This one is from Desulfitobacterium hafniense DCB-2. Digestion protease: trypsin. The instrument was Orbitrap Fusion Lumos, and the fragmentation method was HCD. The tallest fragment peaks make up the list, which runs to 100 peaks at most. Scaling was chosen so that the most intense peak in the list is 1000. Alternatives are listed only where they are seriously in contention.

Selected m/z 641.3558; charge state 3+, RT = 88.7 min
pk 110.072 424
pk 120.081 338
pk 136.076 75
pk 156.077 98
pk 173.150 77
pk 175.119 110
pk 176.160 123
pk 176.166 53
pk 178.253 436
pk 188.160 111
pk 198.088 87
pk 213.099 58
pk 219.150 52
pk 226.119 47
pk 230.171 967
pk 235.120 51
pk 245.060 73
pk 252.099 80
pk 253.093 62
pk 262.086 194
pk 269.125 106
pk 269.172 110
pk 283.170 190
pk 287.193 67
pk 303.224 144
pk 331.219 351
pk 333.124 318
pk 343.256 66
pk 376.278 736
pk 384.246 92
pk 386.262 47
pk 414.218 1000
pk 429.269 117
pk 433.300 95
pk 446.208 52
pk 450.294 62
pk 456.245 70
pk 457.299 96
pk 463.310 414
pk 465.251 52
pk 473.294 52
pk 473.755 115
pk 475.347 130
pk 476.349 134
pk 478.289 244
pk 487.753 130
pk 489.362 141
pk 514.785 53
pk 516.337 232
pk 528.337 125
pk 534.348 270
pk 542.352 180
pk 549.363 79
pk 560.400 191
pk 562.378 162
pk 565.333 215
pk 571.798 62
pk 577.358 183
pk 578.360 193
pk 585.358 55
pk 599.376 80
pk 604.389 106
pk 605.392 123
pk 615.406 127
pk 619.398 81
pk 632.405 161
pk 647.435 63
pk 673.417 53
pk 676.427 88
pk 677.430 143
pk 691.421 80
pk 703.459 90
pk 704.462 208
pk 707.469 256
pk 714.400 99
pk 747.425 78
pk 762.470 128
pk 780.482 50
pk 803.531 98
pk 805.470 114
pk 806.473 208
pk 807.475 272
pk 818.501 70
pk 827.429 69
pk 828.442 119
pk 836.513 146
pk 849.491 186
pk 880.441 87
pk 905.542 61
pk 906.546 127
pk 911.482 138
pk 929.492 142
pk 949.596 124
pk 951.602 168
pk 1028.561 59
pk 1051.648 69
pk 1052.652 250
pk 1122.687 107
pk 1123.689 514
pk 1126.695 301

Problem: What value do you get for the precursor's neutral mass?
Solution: (m/z − 1.00728) × 3 = 1921.046 Da.

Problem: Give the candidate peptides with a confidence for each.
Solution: [TMT6plex]-TPHFDFVSAEVSK[TMT6plex] (99%)

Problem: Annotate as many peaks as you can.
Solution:
| m/z | ion |
|---|---|
| 376.28 | y1 |
| 463.31 | y2 |
| 562.38 | y3 |
| 691.42 | y4 |
| 849.49 | y6 |
| 331.22 | b1 |
| 565.33 | b3 |
| 283.17 | b3^2+ |
| 827.43 | b5 |
| 414.22 | b5^2+ |
| 487.75 | b6^2+ |
| 673.42 | y4-H2O |
| 571.80 | b8-H2O^2+ |
| 303.22 | a1 |
| 110.07 | Imm-H |
| 120.08 | Imm-F |
| 230.17 | intact tag |

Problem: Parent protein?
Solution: 6,7-dimethyl-8-ribityllumazine synthase (ribH, B8FXB6), residues 86 to 98.

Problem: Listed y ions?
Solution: y1, y2, y3, y4 and y6.

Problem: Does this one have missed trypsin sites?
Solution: No.